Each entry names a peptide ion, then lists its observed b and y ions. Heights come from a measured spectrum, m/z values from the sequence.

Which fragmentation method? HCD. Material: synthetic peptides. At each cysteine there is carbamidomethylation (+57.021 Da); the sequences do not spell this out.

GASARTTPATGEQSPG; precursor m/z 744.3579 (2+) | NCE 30
    m=129.066;h=20 <b2>
    m=173.092;h=1000 <y2>
    m=216.098;h=60 <b3>
    m=260.124;h=260 <y3>
    m=388.183;h=30 <y4>
    m=443.236;h=40 <b5>
    m=486.249;h=30 <b11(2+)>
    m=544.284;h=20 <b6>
    m=550.770;h=80 <b12(2+)>
    m=614.799;h=50 <b13(2+)>
    m=645.331;h=260 <b7>
    m=658.315;h=150 <b14(2+)>
    m=675.294;h=20 <y7>
    m=813.421;h=160 <b9>
    m=843.384;h=60 <y9>
    m=914.469;h=170 <b10>
    m=971.490;h=80 <b11>
    m=1100.533;h=210 <b12>
    m=1201.581;h=20 <y12>
    m=1228.592;h=220 <b13>
    m=1315.624;h=450 <b14>

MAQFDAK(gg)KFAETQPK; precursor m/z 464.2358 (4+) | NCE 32
    m=147.113;h=180 <y1>
    m=203.085;h=170 <b2>
    m=244.166;h=1000 <y2>
    m=331.143;h=150 <b3>
    m=372.224;h=40 <y3>
    m=410.714;h=20 <y7(2+)>
    m=473.272;h=310 <y4>
    m=474.761;h=130 <y8(2+)>
    m=478.212;h=30 <b4>
    m=595.830;h=180 <y9(2+)>
    m=602.314;h=320 <y5>
    m=631.349;h=320 <y10(2+)>
    m=673.352;h=420 <y6>
    m=688.862;h=250 <y11(2+)>
    m=762.396;h=530 <y12(2+)>
    m=820.420;h=380 <y7>
    m=948.515;h=250 <y8>
    m=1034.509;h=30 <b8>

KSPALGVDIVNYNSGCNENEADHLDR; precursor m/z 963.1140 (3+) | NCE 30
    m=175.119;h=659 <y1>
    m=216.134;h=235 <b2>
    m=290.146;h=459 <y2>
    m=403.230;h=506 <y3>
    m=485.223;h=165 <y8(2+)>
    m=497.308;h=176 <b5>
    m=540.289;h=1000 <y4>
    m=606.766;h=129 <y10(2+)>
    m=629.346;h=118 <b12(2+)>
    m=653.398;h=223 <b7>
    m=655.316;h=494 <y5>
    m=686.781;h=212 <y11(2+)>
    m=715.292;h=200 <y12(2+)>
    m=726.353;h=706 <y6>
    m=758.808;h=412 <y13(2+)>
    m=768.425;h=470 <b8>
    m=838.409;h=165 <b16(2+)>
    m=881.509;h=565 <b9>
    m=954.382;h=200 <y16(2+)>
    m=969.438;h=588 <y8>
    m=980.578;h=247 <b10>
    m=1081.495;h=165 <b20(2+)>
    m=1094.620;h=541 <b11>
    m=1098.481;h=412 <y9>
    m=1117.972;h=400 <y19(2+)>
    m=1196.017;h=600 <y21(2+)>
    m=1212.524;h=482 <y10>
    m=1252.559;h=212 <y22(2+)>
    m=1336.604;h=223 <y24(2+)>
    m=1372.555;h=153 <y11>
    m=1516.608;h=153 <y13>

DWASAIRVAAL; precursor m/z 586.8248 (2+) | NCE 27
    m=132.102;h=120 <y1>
    m=203.139;h=230 <y2>
    m=274.176;h=20 <y3>
    m=302.114;h=810 <b2>
    m=373.151;h=250 <b3>
    m=373.245;h=20 <y4>
    m=400.706;h=60 <b7(2+)>
    m=450.240;h=70 <b8(2+)>
    m=460.183;h=70 <b4>
    m=485.759;h=80 <b9(2+)>
    m=521.277;h=60 <b10(2+)>
    m=529.346;h=180 <y5>
    m=531.220;h=40 <b5>
    m=642.430;h=270 <y6>
    m=644.304;h=20 <b6>
    m=713.467;h=240 <y7>
    m=800.499;h=740 <y8>
    m=871.536;h=1000 <y9>
    m=899.473;h=80 <b8>
    m=970.510;h=230 <b9>
    m=1041.548;h=120 <b10>

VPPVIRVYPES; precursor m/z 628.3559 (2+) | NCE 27
    m=197.128;h=180 <b2>
    m=294.181;h=10 <b3>
    m=332.145;h=80 <y3>
    m=530.295;h=60 <y9(2+)>
    m=575.835;h=20 <b10(2+)>
    m=578.822;h=1000 <y10(2+)>
    m=750.378;h=20 <y6>
    m=863.462;h=30 <y7>
    m=924.567;h=70 <b8>
    m=962.531;h=30 <y8>
    m=1059.583;h=810 <y9>
    m=1156.636;h=20 <y10>

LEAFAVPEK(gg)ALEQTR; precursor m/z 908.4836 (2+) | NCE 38
    m=175.119;h=50 <y1>
    m=243.134;h=240 <b2>
    m=276.167;h=20 <y2>
    m=314.171;h=210 <b3>
    m=404.225;h=80 <y3>
    m=461.239;h=30 <b4>
    m=480.267;h=20 <y7(2+)>
    m=532.277;h=30 <b5>
    m=533.268;h=50 <y4>
    m=593.315;h=100 <y9(2+)>
    m=646.352;h=50 <y5>
    m=717.389;h=90 <y6>
    m=959.527;h=140 <y7>
    m=1088.569;h=50 <y8>
    m=1185.622;h=1000 <y9>
    m=1284.691;h=140 <y10>
    m=1355.728;h=110 <y11>
    m=1502.796;h=30 <y12>
    m=1573.833;h=10 <y13>

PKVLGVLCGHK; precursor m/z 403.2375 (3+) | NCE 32
    m=147.113;h=280 <y1>
    m=226.155;h=330 <b2>
    m=251.116;h=90 <y4(2+)>
    m=284.172;h=330 <y2>
    m=297.702;h=20 <b6(2+)>
    m=307.658;h=170 <y5(2+)>
    m=325.223;h=180 <b3>
    m=341.193;h=340 <y3>
    m=354.244;h=30 <b7(2+)>
    m=357.192;h=10 <y6(2+)>
    m=385.703;h=50 <y7(2+)>
    m=438.307;h=70 <b4>
    m=442.245;h=70 <y8(2+)>
    m=491.779;h=20 <y9(2+)>
    m=495.329;h=290 <b5>
    m=501.224;h=1000 <y4>
    m=555.826;h=30 <y10(2+)>
    m=594.397;h=350 <b6>
    m=614.308;h=680 <y5>
    m=713.376;h=50 <y6>
    m=770.398;h=280 <y7>
    m=883.482;h=150 <y8>
    m=982.550;h=30 <y9>

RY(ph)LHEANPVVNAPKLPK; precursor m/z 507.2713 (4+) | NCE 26
    m=147.113;h=80 <y1>
    m=244.166;h=140 <y2>
    m=325.644;h=70 <b4(2+)>
    m=327.221;h=20 <y6(2+)>
    m=354.894;h=30 <y10(3+)>
    m=384.242;h=20 <y7(2+)>
    m=387.513;h=80 <b9(3+)>
    m=390.165;h=120 <b5(2+)>
    m=420.536;h=30 <b10(3+)>
    m=425.684;h=70 <b6(2+)>
    m=433.777;h=30 <y8(2+)>
    m=482.705;h=1000 <b7(2+)>
    m=531.232;h=170 <b8(2+)>
    m=531.837;h=200 <y10(2+)>
    m=580.766;h=370 <b9(2+)>
    m=582.397;h=240 <y5>
    m=588.859;h=40 <y11(2+)>
    m=594.973;h=110 <b15(3+)>
    m=624.377;h=80 <y12(2+)>
    m=630.300;h=160 <b10(2+)>
    m=650.281;h=30 <b4>
    m=687.322;h=180 <b11(2+)>
    m=688.898;h=20 <y13(2+)>
    m=722.840;h=70 <b12(2+)>
    m=757.428;h=40 <y14(2+)>
    m=767.477;h=190 <y7>
    m=866.546;h=150 <y8>

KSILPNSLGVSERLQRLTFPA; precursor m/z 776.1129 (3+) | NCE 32
    m=187.108;h=40 <y2>
    m=216.134;h=40 <b2>
    m=329.218;h=40 <b3>
    m=442.302;h=90 <b4>
    m=551.330;h=20 <y9(2+)>
    m=737.412;h=20 <y13(2+)>
    m=793.954;h=20 <y14(2+)>
    m=837.470;h=40 <y15(2+)>
    m=894.492;h=40 <y16(2+)>
    m=943.018;h=1000 <y17(2+)>
    m=999.560;h=200 <y18(2+)>
    m=1056.102;h=120 <y19(2+)>
    m=1099.618;h=250 <y20(2+)>

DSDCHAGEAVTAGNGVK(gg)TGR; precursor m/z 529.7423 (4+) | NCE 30
    m=175.119;h=80 <y1>
    m=203.066;h=240 <b2>
    m=232.140;h=170 <y2>
    m=288.167;h=160 <y4(2+)>
    m=333.188;h=570 <y3>
    m=337.701;h=110 <y5(2+)>
    m=366.212;h=170 <y6(2+)>
    m=423.233;h=60 <y7(2+)>
    m=436.646;h=130 <b8(2+)>
    m=451.744;h=250 <y8(2+)>
    m=472.164;h=240 <b9(2+)>
    m=487.262;h=310 <y9(2+)>
    m=537.786;h=630 <y10(2+)>
    m=572.222;h=90 <b11(2+)>
    m=575.326;h=1000 <y4>
    m=587.320;h=130 <y11(2+)>
    m=615.183;h=100 <b5>
    m=638.634;h=60 <y18(3+)>
    m=674.394;h=210 <y5>
    m=686.220;h=140 <b6>
    m=721.784;h=40 <b15(2+)>
    m=731.416;h=440 <y6>
    m=743.241;h=110 <b7>
    m=845.459;h=150 <y7>
    m=872.284;h=370 <b8>
    m=902.480;h=370 <y8>
    m=943.321;h=890 <b9>
    m=973.517;h=140 <y9>
    m=1042.389;h=140 <b10>
    m=1074.565;h=80 <y10>

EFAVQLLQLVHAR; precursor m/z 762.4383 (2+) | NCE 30
    m=175.119;h=80 <y1>
    m=246.156;h=210 <y2>
    m=277.118;h=320 <b2>
    m=348.155;h=720 <b3>
    m=383.215;h=450 <y3>
    m=447.224;h=180 <b4>
    m=475.301;h=40 <y8(2+)>
    m=482.283;h=330 <y4>
    m=539.330;h=150 <y9(2+)>
    m=575.282;h=120 <b5>
    m=595.367;h=320 <y5>
    m=624.383;h=190 <y11(2+)>
    m=688.366;h=140 <b6>
    m=723.426;h=600 <y6>
    m=801.451;h=80 <b7>
    m=836.510;h=790 <y7>
    m=929.509;h=40 <b8>
    m=949.594;h=600 <y8>
    m=1042.593;h=60 <b9>
    m=1077.653;h=1000 <y9>
    m=1247.758;h=130 <y11>
    m=1278.720;h=40 <b11>